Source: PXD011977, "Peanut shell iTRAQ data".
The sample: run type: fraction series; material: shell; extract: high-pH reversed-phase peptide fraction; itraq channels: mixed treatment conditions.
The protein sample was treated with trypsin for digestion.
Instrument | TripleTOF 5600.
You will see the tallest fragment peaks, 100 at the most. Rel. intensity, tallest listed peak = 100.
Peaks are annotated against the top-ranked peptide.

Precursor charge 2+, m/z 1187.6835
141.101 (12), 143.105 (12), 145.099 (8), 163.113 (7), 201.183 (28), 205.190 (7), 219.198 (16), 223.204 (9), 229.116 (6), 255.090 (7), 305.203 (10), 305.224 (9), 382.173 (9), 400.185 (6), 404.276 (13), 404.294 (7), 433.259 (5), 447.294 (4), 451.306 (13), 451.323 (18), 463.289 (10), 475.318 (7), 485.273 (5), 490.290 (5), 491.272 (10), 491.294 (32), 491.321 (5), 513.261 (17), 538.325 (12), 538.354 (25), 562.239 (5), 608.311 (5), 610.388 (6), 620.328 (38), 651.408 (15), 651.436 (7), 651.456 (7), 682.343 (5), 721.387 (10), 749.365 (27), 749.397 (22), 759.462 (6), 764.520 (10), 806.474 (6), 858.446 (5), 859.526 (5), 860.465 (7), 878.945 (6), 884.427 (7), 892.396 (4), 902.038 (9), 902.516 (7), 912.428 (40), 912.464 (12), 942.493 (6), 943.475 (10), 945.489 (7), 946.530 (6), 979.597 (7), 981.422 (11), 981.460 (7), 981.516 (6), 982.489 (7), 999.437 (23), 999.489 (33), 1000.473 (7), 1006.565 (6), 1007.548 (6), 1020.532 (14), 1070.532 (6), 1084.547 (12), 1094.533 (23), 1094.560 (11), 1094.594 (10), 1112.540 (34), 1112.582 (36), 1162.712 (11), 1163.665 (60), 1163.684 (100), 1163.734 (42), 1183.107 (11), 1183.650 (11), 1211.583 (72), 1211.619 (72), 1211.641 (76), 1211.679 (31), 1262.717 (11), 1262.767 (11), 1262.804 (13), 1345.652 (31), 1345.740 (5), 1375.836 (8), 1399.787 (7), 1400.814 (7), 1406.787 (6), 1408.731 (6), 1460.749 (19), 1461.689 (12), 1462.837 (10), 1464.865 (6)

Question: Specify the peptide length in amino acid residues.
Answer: Its length is 15 residues.

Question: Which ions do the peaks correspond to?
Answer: 1163.684 -> y(8); 1211.619 -> b(7); 912.428 -> b(4); 620.328 -> b(2); 1112.540 -> b(6); 999.489 -> b(5); 491.294 -> b(1); 749.365 -> b(3); 538.354 -> y(2); 1094.533 -> b(6)-H2O; 451.323 -> y(1); 513.261 -> int PSSQI; 1262.767 -> y(9); 721.387 -> a(3); 764.520 -> y(4); 463.289 -> a(1); 1375.836 -> y(10); 979.597 -> y(6); 651.436 -> y(3); 981.460 -> b(5)-H2O

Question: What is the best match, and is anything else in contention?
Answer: (+304.21)-WEEYSLVPSSQIISK(+304.21)
Chance of being right: 0.99